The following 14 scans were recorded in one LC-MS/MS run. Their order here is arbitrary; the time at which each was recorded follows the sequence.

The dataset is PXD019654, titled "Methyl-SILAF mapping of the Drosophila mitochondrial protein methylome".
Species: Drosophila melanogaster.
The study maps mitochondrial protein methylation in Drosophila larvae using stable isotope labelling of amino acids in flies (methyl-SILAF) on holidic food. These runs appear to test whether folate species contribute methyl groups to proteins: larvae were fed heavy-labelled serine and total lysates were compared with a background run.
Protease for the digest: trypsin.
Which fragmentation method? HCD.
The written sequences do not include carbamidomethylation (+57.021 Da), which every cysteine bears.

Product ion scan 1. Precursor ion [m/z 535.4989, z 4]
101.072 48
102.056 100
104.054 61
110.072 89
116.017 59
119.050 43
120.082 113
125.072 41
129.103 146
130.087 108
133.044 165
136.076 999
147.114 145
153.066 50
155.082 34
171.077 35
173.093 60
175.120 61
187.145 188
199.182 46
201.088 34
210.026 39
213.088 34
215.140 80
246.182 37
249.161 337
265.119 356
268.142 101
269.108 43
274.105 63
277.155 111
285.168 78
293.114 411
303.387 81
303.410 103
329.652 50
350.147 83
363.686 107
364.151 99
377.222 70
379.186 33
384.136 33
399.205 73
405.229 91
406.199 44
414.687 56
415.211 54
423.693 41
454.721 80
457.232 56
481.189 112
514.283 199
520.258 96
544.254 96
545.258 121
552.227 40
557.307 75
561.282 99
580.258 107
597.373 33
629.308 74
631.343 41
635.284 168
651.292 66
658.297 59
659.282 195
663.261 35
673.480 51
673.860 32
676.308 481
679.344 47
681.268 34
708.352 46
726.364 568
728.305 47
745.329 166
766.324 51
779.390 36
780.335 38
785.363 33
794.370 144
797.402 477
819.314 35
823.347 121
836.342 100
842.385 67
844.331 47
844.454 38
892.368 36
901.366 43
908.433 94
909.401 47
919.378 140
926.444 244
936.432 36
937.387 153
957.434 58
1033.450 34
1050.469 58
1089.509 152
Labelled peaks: {"147.114": "y1", "246.182": "y2", "377.222": "y3", "514.283": "y4", "629.308": "y5", "726.364": "y6", "363.686": "y6++", "797.402": "y7", "399.205": "y7++", "926.444": "y8", "1089.509": "y9", "545.258": "y9++", "285.168": "b2", "561.282": "b4", "676.308": "b5", "836.342": "b6", "937.387": "b7", "1050.469": "b8", "129.103": "y1-H2O", "130.087": "y1-NH3", "708.352": "y6-H2O", "779.390": "y7-H2O", "908.433": "y8-H2O", "454.721": "y8-H2O++", "268.142": "b2-NH3", "415.211": "b3-NH3", "544.254": "b4-NH3", "658.297": "b5-H2O", "659.282": "b5-NH3", "329.652": "b5-H2O++", "819.314": "b6-NH3", "919.378": "b7-H2O", "1033.450": "b8-NH3", "101.072": "a1", "173.093": "internal-EA-CO", "187.145": "internal-TL-CO", "201.088": "internal-EA", "213.088": "internal-PD", "215.140": "internal-TL", "249.161": "internal-LY-CO", "265.119": "internal-YE-CO", "269.108": "internal-HM", "277.155": "internal-LY", "293.114": "internal-YE", "350.147": "internal-PDH", "364.151": "internal-YEA", "384.136": "internal-DHM", "406.199": "internal-LYE", "481.189": "internal-PDHM", "580.258": "internal-PDHMV", "102.056": "E immonium", "104.054": "M immonium", "110.072": "H immonium", "120.082": "F immonium", "133.044": "C(cam) immonium", "136.076": "Y immonium"}
Best match: QRFEDCTLYEAPDHMVK (very high, 99%)
Recorded at 87.6 min

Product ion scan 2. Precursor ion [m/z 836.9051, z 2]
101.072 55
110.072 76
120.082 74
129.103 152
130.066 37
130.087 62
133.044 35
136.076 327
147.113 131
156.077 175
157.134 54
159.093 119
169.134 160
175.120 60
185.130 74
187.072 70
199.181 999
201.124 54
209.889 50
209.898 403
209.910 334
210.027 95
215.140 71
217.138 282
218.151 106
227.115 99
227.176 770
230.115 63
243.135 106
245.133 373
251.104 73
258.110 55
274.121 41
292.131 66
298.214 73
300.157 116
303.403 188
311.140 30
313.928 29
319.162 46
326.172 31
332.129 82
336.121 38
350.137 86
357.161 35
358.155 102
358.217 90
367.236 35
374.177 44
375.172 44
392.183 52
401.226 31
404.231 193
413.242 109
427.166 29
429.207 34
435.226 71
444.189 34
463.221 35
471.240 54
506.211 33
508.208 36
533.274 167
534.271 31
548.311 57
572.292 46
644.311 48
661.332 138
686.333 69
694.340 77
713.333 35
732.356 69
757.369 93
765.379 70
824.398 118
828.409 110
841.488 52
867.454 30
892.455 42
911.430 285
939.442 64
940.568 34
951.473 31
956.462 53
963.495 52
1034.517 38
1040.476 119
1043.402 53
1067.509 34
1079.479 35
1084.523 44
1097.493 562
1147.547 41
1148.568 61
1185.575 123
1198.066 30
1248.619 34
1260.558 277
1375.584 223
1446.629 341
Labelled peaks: {"147.113": "y1", "218.151": "y2", "404.231": "y3", "533.274": "y4", "661.332": "y5", "824.398": "y6", "911.430": "y7", "1040.476": "y8", "1097.493": "y9", "1260.558": "y10", "1375.584": "y11", "1446.629": "y12", "227.176": "b2", "298.214": "b3", "413.242": "b4", "129.103": "y1-H2O", "130.087": "y1-NH3", "201.124": "y2-NH3", "644.311": "y5-NH3", "1079.479": "y9-H2O", "199.181": "a2", "157.134": "internal-LA-CO", "185.130": "internal-LA", "187.072": "internal-AD", "230.115": "internal-QE-CO", "251.104": "internal-SY", "258.110": "internal-QE", "292.131": "internal-YQ", "300.157": "internal-LAD", "336.121": "internal-DYG", "350.137": "internal-ADY", "444.189": "internal-QEW", "463.221": "internal-LADY", "508.208": "internal-ESYQ", "101.072": "Q immonium", "136.076": "Y immonium", "159.093": "W immonium"}
Best match: LLADYGESYQEWAK (high, 90%)
Recorded at 106.1 min

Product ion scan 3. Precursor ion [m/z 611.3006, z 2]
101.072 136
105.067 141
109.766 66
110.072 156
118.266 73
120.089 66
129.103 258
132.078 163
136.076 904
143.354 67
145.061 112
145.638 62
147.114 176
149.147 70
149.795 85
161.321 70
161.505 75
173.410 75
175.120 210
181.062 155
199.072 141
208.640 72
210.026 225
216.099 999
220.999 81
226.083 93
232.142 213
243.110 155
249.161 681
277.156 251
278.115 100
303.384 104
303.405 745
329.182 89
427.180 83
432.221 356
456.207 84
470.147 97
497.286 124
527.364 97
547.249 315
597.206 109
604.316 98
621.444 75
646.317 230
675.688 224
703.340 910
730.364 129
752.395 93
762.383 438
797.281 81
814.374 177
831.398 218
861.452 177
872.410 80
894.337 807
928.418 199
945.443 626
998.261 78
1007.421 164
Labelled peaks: {"175.120": "y1", "232.142": "y2", "432.221": "y4", "547.249": "y5", "646.317": "y6", "703.340": "y7", "831.398": "y8", "945.443": "y9", "277.156": "b2", "814.374": "y8-NH3", "928.418": "y9-NH3", "249.161": "a2", "243.110": "internal-NQ", "278.115": "internal-YN", "101.072": "Q immonium", "136.076": "Y immonium"}
Best match: LYNQGVDAEGR (very high, 99%)
Recorded at 55.6 min

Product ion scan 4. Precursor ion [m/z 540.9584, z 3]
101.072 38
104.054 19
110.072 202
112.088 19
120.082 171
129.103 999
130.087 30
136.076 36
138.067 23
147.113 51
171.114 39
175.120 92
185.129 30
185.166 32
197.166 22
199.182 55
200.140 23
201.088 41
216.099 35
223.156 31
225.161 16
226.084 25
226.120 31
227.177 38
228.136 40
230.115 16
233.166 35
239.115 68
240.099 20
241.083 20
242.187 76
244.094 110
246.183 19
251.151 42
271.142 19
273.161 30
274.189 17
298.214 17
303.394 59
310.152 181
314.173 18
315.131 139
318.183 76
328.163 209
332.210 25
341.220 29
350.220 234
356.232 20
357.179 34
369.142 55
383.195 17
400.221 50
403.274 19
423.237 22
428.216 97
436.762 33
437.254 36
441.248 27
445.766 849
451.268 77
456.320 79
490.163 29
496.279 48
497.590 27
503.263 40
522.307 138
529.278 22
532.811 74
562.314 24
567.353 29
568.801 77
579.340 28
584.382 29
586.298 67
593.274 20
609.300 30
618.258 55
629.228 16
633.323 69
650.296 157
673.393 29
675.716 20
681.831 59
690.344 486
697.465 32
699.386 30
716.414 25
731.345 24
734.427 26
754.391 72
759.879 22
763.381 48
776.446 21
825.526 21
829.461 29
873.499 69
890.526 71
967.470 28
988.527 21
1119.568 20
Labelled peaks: {"175.120": "y1", "579.340": "y4", "890.526": "y7", "445.766": "y7++", "568.801": "y9++", "633.323": "y10++", "690.344": "y11++", "754.391": "y12++", "503.263": "y12+++", "242.187": "b2", "356.232": "b3", "731.345": "b6", "562.314": "y4-NH3", "776.446": "y6-NH3", "873.499": "y7-NH3", "436.762": "y7-H2O++", "437.254": "y7-NH3++", "988.527": "y8-NH3", "1119.568": "y9-NH3", "681.831": "y11-NH3++", "225.161": "b2-NH3", "490.163": "internal-NEMD", "716.414": "internal-PTLTFR", "104.054": "M immonium", "112.088": "R-NH3 immonium", "120.082": "F immonium"}
Best match: IKNEMDPTLTFRR (very high, 99%)
Recorded at 82.3 min

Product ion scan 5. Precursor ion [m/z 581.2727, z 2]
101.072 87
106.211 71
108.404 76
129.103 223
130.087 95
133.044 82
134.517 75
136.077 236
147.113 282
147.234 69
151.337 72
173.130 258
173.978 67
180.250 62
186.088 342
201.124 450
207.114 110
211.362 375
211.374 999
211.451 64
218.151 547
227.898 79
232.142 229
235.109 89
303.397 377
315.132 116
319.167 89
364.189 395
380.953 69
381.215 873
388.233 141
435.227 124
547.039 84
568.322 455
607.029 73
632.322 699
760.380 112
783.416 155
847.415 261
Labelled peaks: {"232.142": "y2", "388.233": "y4", "632.322": "y6", "760.380": "y7", "847.415": "y8", "186.088": "b2", "315.132": "b3", "568.322": "y6-CH4SO", "783.416": "y8-CH4SO", "101.072": "Q immonium"}
Best match: ANESQPM[+15.9949]GVGR (very high, 99%)
Recorded at 40.3 min

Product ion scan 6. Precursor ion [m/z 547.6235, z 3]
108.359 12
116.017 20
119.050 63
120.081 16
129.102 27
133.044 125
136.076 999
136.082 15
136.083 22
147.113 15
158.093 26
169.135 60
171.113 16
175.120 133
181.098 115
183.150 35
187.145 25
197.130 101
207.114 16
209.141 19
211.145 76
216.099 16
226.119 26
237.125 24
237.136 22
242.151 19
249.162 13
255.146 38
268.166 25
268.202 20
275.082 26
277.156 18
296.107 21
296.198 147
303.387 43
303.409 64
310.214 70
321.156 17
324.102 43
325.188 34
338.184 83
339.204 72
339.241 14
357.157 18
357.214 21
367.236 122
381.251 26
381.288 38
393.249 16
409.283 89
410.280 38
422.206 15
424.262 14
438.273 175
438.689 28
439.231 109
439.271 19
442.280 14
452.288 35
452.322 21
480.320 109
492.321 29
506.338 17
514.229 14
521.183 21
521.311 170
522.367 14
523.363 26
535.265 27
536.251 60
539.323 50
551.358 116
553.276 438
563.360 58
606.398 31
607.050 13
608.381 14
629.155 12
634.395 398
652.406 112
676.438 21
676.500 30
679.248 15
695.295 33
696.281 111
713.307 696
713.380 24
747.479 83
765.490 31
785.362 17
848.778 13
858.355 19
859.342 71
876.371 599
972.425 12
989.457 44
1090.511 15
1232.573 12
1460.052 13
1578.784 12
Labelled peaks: {"175.120": "y1", "338.184": "y2", "439.231": "y3", "553.276": "y4", "713.307": "y5", "357.157": "y5++", "876.371": "y6", "438.689": "y6++", "989.457": "y7", "1090.511": "y8", "1232.573": "y10", "211.145": "b2", "310.214": "b3", "409.283": "b4", "480.320": "b5", "551.358": "b6", "652.406": "b7", "765.490": "b8", "158.093": "y1-NH3", "321.156": "y2-NH3", "422.206": "y3-NH3", "535.265": "y4-H2O", "536.251": "y4-NH3", "695.295": "y5-H2O", "696.281": "y5-NH3", "858.355": "y6-H2O", "859.342": "y6-NH3", "972.425": "y7-NH3", "634.395": "b7-H2O", "747.479": "b8-H2O", "183.150": "a2", "381.288": "a4", "452.322": "a5", "523.363": "a6", "169.135": "internal-PV-CO", "171.113": "internal-VA", "197.130": "internal-PV", "216.099": "internal-NT", "242.151": "internal-VAA", "249.162": "internal-IY-CO", "275.082": "internal-CN", "277.156": "internal-IY", "296.107": "internal-YC-CO", "296.198": "internal-PVV", "324.102": "internal-YC", "357.214": "internal-AATI", "367.236": "internal-PVVA", "438.273": "internal-PVVAA", "539.323": "internal-PVVAAT", "133.044": "C(cam) immonium", "136.076": "Y immonium"}
Best match: LPVVAATIYCNTYR (very high, 99%)
Recorded at 109.6 min

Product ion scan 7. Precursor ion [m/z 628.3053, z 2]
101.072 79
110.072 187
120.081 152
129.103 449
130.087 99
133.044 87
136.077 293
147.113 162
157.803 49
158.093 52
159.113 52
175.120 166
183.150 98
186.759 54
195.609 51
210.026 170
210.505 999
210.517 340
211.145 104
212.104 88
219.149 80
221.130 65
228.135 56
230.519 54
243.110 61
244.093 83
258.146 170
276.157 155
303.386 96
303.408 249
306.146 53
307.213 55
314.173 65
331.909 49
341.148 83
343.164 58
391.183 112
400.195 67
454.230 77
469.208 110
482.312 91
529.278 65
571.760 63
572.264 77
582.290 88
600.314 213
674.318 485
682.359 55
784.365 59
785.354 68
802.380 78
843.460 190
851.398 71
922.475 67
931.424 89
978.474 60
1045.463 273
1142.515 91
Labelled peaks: {"147.113": "y1", "276.157": "y2", "391.183": "y3", "674.318": "y5", "802.380": "y6", "931.424": "y7", "1045.463": "y8", "1142.515": "y9", "571.760": "y9++", "211.145": "b2", "454.230": "b4", "582.290": "b5", "129.103": "y1-H2O", "130.087": "y1-NH3", "258.146": "y2-H2O", "784.365": "y6-H2O", "785.354": "y6-NH3", "183.150": "a2", "341.148": "internal-PNE", "469.208": "internal-PNEQ", "101.072": "Q immonium", "572.264": "y9++ M+1"}
Best match: LPNEQPWDEK (very high, 99%)
Recorded at 78.0 min

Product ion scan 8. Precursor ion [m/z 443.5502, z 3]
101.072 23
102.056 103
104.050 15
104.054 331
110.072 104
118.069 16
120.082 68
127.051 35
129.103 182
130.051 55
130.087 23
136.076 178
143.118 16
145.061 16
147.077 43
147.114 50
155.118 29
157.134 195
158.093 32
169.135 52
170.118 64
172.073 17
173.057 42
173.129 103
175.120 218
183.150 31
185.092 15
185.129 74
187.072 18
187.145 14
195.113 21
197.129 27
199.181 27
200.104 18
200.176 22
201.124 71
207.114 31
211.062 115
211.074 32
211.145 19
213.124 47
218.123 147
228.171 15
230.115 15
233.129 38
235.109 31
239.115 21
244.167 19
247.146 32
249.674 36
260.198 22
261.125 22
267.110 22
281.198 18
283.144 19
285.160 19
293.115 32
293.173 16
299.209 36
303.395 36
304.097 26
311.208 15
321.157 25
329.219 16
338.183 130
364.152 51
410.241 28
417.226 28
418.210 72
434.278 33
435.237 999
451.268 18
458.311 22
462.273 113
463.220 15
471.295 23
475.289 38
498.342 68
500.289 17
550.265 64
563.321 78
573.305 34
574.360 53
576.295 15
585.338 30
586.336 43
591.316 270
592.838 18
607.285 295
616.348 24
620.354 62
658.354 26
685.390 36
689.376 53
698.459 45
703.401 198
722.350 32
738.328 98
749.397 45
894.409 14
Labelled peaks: {"175.120": "y1", "338.183": "y2", "435.237": "y3", "218.123": "y3++", "550.265": "y4", "607.285": "y5", "738.328": "y6", "228.171": "b2", "299.209": "b3", "462.273": "b4", "591.316": "b5", "722.350": "b6", "894.409": "b8", "158.093": "y1-NH3", "321.157": "y2-NH3", "417.226": "y3-H2O", "418.210": "y3-NH3", "211.145": "b2-NH3", "281.198": "b3-H2O", "573.305": "b5-H2O", "200.176": "a2", "434.278": "a4", "563.321": "a5", "145.061": "internal-GD-CO", "173.057": "internal-GD", "207.114": "internal-AY-CO", "233.129": "internal-PY-CO", "235.109": "internal-AY", "261.125": "internal-PY", "293.115": "internal-YE", "304.097": "internal-MGD", "364.152": "internal-AYE", "463.220": "internal-VAYE", "102.056": "E immonium", "104.054": "M immonium", "136.076": "Y immonium"}
Best match: KVAYEMGDPYR (very high, 99%)
Recorded at 72.2 min

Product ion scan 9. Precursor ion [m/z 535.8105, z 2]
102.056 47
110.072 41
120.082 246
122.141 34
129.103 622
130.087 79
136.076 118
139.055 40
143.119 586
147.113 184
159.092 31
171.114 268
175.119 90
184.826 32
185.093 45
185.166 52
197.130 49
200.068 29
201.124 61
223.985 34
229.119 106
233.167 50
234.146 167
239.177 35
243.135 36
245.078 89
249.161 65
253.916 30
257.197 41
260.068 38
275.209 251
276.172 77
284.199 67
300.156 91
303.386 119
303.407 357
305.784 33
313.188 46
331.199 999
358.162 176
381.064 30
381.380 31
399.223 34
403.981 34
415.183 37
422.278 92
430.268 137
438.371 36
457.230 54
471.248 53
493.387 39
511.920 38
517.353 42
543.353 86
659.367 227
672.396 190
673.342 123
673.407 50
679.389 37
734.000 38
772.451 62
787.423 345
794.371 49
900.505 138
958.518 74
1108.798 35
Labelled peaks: {"147.113": "y1", "234.146": "y2", "331.199": "y3", "430.268": "y4", "543.353": "y5", "672.396": "y6", "787.423": "y7", "900.505": "y8", "171.114": "b2", "284.199": "b3", "399.223": "b4", "129.103": "y1-H2O", "130.087": "y1-NH3", "313.188": "y3-H2O", "143.119": "a2", "185.093": "internal-PS", "197.130": "internal-VP", "201.124": "internal-LD-CO", "229.119": "internal-LD", "243.135": "internal-EL", "245.078": "internal-DE", "358.162": "internal-LDE", "457.230": "internal-DELV", "471.248": "internal-LLDE", "102.056": "E immonium"}
Best match: GLLDELVPSK (very high, 99%)
Recorded at 119.2 min

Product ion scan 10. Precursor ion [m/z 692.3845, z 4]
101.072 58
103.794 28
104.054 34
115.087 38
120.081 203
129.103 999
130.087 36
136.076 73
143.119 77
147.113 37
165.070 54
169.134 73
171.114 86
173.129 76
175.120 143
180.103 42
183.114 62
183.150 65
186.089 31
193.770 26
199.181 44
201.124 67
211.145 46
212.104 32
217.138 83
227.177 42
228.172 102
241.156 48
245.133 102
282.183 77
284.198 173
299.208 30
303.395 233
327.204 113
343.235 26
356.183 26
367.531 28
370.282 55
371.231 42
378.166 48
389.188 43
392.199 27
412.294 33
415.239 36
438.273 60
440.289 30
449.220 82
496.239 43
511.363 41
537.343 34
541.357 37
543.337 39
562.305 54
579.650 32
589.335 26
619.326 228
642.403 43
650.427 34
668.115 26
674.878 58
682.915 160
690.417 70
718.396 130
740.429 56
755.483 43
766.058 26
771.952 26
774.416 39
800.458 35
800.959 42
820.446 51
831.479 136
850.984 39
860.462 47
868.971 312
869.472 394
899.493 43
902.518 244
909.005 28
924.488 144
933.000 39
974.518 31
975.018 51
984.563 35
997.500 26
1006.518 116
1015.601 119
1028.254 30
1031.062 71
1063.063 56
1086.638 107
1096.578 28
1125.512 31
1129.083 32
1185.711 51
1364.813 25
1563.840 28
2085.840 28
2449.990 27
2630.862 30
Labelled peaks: {"175.120": "y1", "541.357": "y4", "1364.813": "y11", "682.915": "y11++", "740.429": "y12++", "820.446": "y13++", "868.971": "y14++", "579.650": "y14+++", "933.000": "y15++", "1006.518": "y16++", "1063.063": "y17++", "228.172": "b2", "511.363": "b5", "642.403": "b6", "755.483": "b7", "902.518": "b8", "984.563": "y8-NH3", "860.462": "y14-NH3++", "924.488": "y15-NH3++", "974.518": "y16-CH4SO++", "1031.062": "y17-CH4SO++", "211.145": "b2-NH3", "284.198": "internal-GIL", "299.208": "internal-KGI", "389.188": "internal-LM[+15.9949]Q", "412.294": "internal-KGIL", "415.239": "internal-GILM", "101.072": "Q immonium", "104.054": "M immonium", "120.081": "F immonium", "869.472": "y14++ M+1", "975.018": "y16-CH4SO++ M+1"}
Best match: VKGILMLM[+15.9949]QPCDHIIEIAFPLRR (very high, 99%)
Recorded at 133.8 min

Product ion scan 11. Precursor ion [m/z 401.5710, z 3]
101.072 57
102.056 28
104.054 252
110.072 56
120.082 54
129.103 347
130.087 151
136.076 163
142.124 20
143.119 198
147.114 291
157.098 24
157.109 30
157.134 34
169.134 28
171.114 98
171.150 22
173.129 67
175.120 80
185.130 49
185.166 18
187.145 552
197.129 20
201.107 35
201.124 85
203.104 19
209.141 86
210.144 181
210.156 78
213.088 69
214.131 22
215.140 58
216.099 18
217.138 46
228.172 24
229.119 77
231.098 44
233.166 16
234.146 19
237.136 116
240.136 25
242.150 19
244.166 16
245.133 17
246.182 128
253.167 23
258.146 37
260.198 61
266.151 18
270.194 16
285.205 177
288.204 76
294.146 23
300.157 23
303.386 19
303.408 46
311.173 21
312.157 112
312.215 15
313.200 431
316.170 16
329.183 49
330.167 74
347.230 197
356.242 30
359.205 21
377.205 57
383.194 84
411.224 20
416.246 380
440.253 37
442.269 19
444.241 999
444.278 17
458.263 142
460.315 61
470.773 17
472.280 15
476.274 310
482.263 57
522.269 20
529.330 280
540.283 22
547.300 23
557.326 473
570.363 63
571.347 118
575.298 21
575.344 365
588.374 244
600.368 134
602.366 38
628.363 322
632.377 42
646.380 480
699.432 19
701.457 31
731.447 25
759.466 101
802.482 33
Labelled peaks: {"147.114": "y1", "246.182": "y2", "347.230": "y3", "476.274": "y4", "575.344": "y5", "646.380": "y6", "759.466": "y7", "214.131": "b2", "313.200": "b3", "444.241": "b4", "557.326": "b5", "628.363": "b6", "129.103": "y1-H2O", "130.087": "y1-NH3", "228.172": "y2-H2O", "458.263": "y4-H2O", "285.205": "a3", "416.246": "a4", "529.330": "a5", "600.368": "a6", "143.119": "internal-AV-CO", "157.098": "internal-GV", "157.134": "internal-LA-CO", "171.114": "internal-AV", "173.129": "internal-TV-CO", "185.130": "internal-LA", "201.124": "internal-TV", "203.104": "internal-ET-CO", "213.088": "internal-ET-H2O", "217.138": "internal-ML-CO", "229.119": "internal-VE", "231.098": "internal-ET", "245.133": "internal-ML", "300.157": "internal-AVE", "312.157": "internal-VET-H2O", "316.170": "internal-MLA", "330.167": "internal-VET", "102.056": "E immonium", "104.054": "M immonium"}
Best match: RGVMLAVETVK (very high, 99%)
Recorded at 81.0 min

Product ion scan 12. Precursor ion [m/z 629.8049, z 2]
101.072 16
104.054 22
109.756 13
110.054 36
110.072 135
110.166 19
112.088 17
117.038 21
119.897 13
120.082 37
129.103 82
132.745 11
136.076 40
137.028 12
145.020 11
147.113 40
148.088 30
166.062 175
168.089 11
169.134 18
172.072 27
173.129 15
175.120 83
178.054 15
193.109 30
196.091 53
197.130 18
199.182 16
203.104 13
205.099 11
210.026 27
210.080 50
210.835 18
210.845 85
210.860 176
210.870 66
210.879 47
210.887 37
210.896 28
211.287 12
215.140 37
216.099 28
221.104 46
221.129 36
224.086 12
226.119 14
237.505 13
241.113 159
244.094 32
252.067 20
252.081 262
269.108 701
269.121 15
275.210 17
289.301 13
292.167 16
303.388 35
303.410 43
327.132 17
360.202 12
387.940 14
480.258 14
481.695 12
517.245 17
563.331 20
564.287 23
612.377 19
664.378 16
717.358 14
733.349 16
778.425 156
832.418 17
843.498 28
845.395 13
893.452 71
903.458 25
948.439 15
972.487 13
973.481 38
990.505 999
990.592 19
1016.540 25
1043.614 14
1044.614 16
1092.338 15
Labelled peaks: {"175.120": "y1", "563.331": "y5", "664.378": "y6", "778.425": "y7", "893.452": "y8", "990.505": "y9", "564.287": "y10++", "269.108": "b2", "972.487": "y9-H2O", "973.481": "y9-NH3", "241.113": "a2", "205.099": "internal-FG", "216.099": "internal-NT", "327.132": "internal-PDN", "104.054": "M immonium", "110.072": "H immonium", "112.088": "R-NH3 immonium", "120.082": "F immonium"}
Best match: MHPDNTFGLAR (very high, 99%)
Recorded at 75.6 min

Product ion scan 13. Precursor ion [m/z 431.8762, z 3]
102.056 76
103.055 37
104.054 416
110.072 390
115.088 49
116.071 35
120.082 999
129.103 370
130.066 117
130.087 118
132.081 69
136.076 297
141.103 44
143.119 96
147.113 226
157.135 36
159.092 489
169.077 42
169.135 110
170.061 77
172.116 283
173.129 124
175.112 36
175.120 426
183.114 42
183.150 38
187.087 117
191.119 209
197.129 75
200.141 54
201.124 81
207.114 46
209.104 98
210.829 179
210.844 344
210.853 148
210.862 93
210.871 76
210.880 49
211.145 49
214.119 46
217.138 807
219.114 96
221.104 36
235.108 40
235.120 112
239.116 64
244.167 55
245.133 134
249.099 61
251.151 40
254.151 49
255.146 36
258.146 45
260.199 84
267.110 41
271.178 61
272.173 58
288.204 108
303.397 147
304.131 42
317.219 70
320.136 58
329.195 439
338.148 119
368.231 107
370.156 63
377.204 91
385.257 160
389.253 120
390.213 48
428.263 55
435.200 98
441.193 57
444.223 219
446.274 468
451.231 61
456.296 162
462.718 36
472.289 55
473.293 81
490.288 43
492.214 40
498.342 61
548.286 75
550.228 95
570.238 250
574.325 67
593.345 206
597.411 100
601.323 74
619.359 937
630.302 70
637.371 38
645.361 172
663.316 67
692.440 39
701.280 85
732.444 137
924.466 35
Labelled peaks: {"175.120": "y1", "288.204": "y2", "389.253": "y3", "446.274": "y4", "593.345": "y5", "924.466": "y8", "370.156": "b3", "441.193": "b4", "570.238": "b5", "701.280": "b6", "271.178": "y2-NH3", "428.263": "y4-H2O", "320.136": "internal-HAE-H2O", "338.148": "internal-HAE", "102.056": "E immonium", "104.054": "M immonium", "110.072": "H immonium", "120.082": "F immonium"}
Best match: MTHAEMFGTIR (very high, 99%)
Looks chimeric with: DPHAELWDGPR (3+, m/z 431.54): y2 272.173, y3 329.195, y4 444.223, b5 550.228, y5 630.302, b6 663.316
Recorded at 81.5 min

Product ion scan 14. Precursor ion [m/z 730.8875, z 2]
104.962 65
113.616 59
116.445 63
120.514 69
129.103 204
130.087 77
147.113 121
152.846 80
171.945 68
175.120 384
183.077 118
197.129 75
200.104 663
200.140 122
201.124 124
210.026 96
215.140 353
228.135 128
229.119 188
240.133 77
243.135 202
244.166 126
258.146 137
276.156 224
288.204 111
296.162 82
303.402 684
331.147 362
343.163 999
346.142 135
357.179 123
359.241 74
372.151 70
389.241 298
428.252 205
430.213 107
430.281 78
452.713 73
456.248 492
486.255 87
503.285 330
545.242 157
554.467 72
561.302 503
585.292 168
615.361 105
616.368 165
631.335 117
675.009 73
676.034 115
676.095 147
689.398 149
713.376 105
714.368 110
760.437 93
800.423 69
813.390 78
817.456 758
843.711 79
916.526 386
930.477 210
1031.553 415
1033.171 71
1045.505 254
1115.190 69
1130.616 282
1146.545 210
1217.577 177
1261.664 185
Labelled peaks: {"175.120": "y1", "561.302": "y5", "689.398": "y6", "760.437": "y7", "817.456": "y8", "916.526": "y9", "1031.553": "y10", "1130.616": "y11", "1261.664": "y12", "631.335": "y12++", "200.104": "b2", "331.147": "b3", "430.213": "b4", "545.242": "b5", "800.423": "y8-NH3", "183.077": "b2-NH3", "228.135": "internal-VGA", "343.163": "internal-DVGA", "346.142": "internal-MVD"}
Best match: AQMVDVGAKPSTTR (high, 90%)
Looks chimeric with: EIATDSNNNAAAIR (2+, m/z 730.36): b2 243.135, y2 288.204, y3 359.241, y4 430.281, y6 615.361, y9 930.477, y10 1045.505
Recorded at 58.8 min